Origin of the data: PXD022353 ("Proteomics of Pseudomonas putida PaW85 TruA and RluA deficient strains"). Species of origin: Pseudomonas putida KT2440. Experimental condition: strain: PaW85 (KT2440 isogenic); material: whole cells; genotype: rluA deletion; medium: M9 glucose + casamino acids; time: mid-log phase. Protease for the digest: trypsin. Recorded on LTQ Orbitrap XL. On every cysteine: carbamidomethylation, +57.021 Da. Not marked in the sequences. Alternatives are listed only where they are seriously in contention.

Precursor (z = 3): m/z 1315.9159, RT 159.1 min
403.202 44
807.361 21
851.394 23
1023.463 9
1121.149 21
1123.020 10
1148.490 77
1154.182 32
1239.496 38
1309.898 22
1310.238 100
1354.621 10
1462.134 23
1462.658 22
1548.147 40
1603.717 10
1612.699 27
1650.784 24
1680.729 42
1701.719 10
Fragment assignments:
* 403.202 = y3
* 807.361 = y7
* 1239.496 = y11
* 1701.719 = y15
* 1148.490 = y20++
* 1462.134 = y26++
* 1548.147 = y28++
* 1680.729 = y30++
* 851.394 = b9
* 1023.463 = b11
* 1650.784 = b17
* 1123.020 = b22++
* 1603.717 = y29-NH3++
* 1309.898 = parent-H2O+++
* 1310.238 = parent-NH3+++
Top candidate: ASAAADVHQGDLNLSAEPREPDLFSDSDDDFAADNNR (0.60) or anything else (0.40)
Neutral mass: 3944.726 Da